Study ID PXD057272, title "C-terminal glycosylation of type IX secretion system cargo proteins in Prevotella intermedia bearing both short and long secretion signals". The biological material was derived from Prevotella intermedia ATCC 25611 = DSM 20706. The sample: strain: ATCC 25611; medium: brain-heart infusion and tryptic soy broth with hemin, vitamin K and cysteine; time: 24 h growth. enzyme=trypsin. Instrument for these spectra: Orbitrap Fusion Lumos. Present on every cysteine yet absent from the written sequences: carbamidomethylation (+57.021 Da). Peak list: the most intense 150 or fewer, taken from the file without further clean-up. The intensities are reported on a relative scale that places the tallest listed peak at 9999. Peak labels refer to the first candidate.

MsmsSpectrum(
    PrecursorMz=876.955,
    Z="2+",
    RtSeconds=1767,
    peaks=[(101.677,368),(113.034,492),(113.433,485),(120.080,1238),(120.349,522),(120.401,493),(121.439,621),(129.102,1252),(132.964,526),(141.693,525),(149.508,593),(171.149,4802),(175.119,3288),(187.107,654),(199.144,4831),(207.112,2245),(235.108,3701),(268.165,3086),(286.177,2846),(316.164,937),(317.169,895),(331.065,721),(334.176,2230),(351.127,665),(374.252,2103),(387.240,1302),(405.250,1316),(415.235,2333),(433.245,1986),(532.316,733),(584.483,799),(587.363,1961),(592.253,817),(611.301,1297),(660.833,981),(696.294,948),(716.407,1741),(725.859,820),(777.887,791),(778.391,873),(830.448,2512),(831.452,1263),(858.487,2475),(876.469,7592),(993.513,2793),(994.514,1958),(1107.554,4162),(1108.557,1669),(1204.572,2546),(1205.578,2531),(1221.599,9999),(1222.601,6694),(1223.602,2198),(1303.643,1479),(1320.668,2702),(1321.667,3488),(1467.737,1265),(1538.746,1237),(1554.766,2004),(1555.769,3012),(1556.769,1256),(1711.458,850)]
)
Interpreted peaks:
175.119  y1+ +R
374.252  y3+ +AK
587.363  y5+ +NV
716.407  y6+ +E
830.448  y7+ +N
993.513  y8+ +Y
1107.554  y9+ +N
1221.599  y10+ +N
611.301  y10++
1320.668  y11+ +V
660.833  y11++
1467.737  y12+ +F
1554.766  y13+ +S
777.887  y13++
199.144  b2+ +VV
286.177  b3+ +S
433.245  b4+ +F
532.316  b5+ +V
1204.572  y10-NH3+
1303.643  y11-NH3+
725.859  y12-NH3++
268.165  b3-H2O+
415.235  b4-H2O+
171.149  a2+
405.250  a4+
187.107  int(VS)
207.112  int(SF-CO)
235.108  int(SF)
316.164  int(VSF-H2O)
334.176  int(VSF)
120.080  Imm-F
778.391  y13++ 13C
831.452  y7+ 13C
994.514  y8+ 13C
1108.557  y9+ 13C
1205.578  y10-NH3+ 13C
1222.601  y10+ 13C
1223.602  y10+ 13C2
1321.667  y11+ 13C
1555.769  y13+ 13C
1556.769  y13+ 13C2
Suggested sequence: VVSFVNNYNENVAKR
Conf.: firm
Other candidates: n/a
Modifications: none
Molecular formula: C77H121N23O24
Theoretical neutral mass: 1751.8955 Da
Cleavages seen: 11 of 14
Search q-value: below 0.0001
Precursor neutral mass: 1751.895 Da
Order not fixed by the main ion series: N11-V12, A13-K14